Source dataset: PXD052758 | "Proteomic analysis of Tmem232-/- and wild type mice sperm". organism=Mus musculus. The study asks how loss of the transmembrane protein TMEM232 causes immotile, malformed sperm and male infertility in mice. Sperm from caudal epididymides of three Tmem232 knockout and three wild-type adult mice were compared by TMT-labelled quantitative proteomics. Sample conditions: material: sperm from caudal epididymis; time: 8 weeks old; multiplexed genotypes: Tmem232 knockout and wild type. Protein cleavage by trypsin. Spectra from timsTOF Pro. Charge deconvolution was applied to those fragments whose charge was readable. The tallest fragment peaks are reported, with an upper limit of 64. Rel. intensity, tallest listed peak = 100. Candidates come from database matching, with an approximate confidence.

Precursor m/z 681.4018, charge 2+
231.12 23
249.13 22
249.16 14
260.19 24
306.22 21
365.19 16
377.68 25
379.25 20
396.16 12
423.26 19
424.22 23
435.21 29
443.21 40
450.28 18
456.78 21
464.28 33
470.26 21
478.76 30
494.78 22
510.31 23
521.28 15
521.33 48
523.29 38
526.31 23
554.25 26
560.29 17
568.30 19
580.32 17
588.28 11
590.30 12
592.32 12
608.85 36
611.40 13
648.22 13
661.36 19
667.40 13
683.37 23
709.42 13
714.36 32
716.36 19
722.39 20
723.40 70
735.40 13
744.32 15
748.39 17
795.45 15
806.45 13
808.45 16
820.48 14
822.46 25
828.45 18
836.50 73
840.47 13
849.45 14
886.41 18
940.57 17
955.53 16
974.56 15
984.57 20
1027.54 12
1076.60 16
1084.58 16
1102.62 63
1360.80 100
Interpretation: FLKHLNSVYLK
Est. probability: 0.98
PTMs: none; Formula: C66H104N16O15; Source protein: CUB and zona pellucida-like domain-containing protein 1 (Cuzd1, P70412); Taxon: Mus musculus; Neutral mass: 1360.789 Da
Peak labels:
231.12 23 none
249.13 22 none
249.16 14 none
260.19 24 y2
306.22 21 none
365.19 16 none
377.68 25 none
379.25 20 none
396.16 12 none
423.26 19 y3
424.22 23 none
435.21 29 none
443.21 40 none
450.28 18 none
456.78 21 none
464.28 33 none
470.26 21 none
478.76 30 y8-NH3(2+)
494.78 22 none
510.31 23 none
521.28 15 none
521.33 48 none
523.29 38 none
526.31 23 b4
554.25 26 none
560.29 17 none
568.30 19 none
580.32 17 none
588.28 11 none
590.30 12 none
592.32 12 none
608.85 36 none
611.40 13 none
648.22 13 none
661.36 19 none
667.40 13 none
683.37 23 none
709.42 13 none
714.36 32 none
716.36 19 none
722.39 20 none
723.40 70 y6
735.40 13 none
744.32 15 none
748.39 17 none
795.45 15 none
806.45 13 none
808.45 16 none
820.48 14 none
822.46 25 b7-H2O
828.45 18 none
836.50 73 y7
840.47 13 b7
849.45 14 none
886.41 18 none
940.57 17 none
955.53 16 y8-H2O
974.56 15 none
984.57 20 none
1027.54 12 none
1076.60 16 none
1084.58 16 b9-H2O
1102.62 63 b9
1360.80 100 none